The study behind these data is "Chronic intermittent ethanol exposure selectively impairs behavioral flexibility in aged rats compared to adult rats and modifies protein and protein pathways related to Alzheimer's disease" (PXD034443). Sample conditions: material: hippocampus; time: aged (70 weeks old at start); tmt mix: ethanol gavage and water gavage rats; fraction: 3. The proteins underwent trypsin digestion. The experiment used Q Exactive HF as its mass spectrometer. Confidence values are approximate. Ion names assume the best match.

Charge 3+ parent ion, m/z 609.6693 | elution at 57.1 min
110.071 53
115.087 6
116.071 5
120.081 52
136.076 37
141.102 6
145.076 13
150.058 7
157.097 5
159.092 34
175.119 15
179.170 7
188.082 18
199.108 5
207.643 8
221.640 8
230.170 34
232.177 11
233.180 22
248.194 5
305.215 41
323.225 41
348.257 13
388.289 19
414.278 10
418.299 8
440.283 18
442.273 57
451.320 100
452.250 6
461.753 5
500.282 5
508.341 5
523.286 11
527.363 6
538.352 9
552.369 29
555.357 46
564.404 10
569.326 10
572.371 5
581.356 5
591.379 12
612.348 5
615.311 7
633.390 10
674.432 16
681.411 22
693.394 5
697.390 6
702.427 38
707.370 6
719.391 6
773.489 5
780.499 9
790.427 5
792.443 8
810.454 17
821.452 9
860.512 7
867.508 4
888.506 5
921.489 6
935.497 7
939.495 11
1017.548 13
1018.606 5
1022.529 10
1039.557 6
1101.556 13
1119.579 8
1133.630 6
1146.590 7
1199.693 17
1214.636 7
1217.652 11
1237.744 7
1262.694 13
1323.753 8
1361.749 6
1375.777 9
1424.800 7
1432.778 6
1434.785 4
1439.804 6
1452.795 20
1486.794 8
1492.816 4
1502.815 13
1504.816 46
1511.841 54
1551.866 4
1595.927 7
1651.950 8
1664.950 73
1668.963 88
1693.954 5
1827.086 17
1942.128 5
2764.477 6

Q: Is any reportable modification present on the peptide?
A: Affirmative: a TMTpro tag on the N-terminus and a TMTpro tag on K9.

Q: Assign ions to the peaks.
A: y(1) at 451.320 | y(2) at 552.369 | y(3) at 681.411 | y(4) at 810.454 | y(5) at 939.495 | b(1) at 442.273 | b(1)++ at 221.640 | b(2) at 555.357 | b(3) at 702.427 | b(4) at 888.506 | b(5) at 1017.548 | b(6) at 1146.590 | y(4)-H2O at 792.443 | y(5)-H2O at 921.489 | a(1) at 414.278 | a(2) at 527.363 | a(3) at 674.432 | a(4) at 860.512 | imm(H) at 110.071 | imm(F) at 120.081 | imm(W) at 159.092 | whole tag at 305.215

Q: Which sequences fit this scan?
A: [TMTpro]-HLFWEEETK[TMTpro] (almost certain, 99%)

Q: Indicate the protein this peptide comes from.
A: Protein LTV1 homolog (Ltv1, Q68FR7), residues 224 to 232.

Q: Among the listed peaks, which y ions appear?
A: y1, y2, y3, y4 and y5.